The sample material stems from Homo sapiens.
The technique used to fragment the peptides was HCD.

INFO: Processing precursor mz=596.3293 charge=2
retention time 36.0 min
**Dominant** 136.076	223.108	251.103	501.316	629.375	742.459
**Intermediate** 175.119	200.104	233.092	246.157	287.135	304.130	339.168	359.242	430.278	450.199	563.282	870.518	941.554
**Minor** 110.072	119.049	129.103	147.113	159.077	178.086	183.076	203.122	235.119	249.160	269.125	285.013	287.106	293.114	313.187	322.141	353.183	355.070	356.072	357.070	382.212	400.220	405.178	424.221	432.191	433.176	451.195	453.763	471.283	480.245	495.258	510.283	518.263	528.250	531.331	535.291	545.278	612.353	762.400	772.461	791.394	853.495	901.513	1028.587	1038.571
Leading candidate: YSAQLQAALAR - 0.99
Theoretical neutral mass: 1190.6408 Da
Precursor mass error: +2.7 ppm
Source protein: Tyrosine-protein phosphatase non-receptor type 14 (PTPN14, Q15678)
Residues: 733-743
Neutral mass: 1190.644 Da
Stretches of unproven order: none
Peak identities:
136.076: immonium Y
159.077: internal SA
175.119: y1
200.104: internal AQ
223.108: a2
233.092: b2-H2O
246.157: y2
251.103: b2
269.125: internal SAQ-H2O
287.135: internal SAQ
304.130: b3-H2O
313.187: internal AQL
322.141: b3
359.242: y3
400.220: internal SAQL
430.278: y4
432.191: b4-H2O
433.176: b4-NH3
450.199: b4
471.283: y9++
501.316: y5
535.291: a5
545.278: b5-H2O
563.282: b5
612.353: y6-NH3
629.375: y6
742.459: y7
853.495: y8-NH3
870.518: y8
941.554: y9
1028.587: y10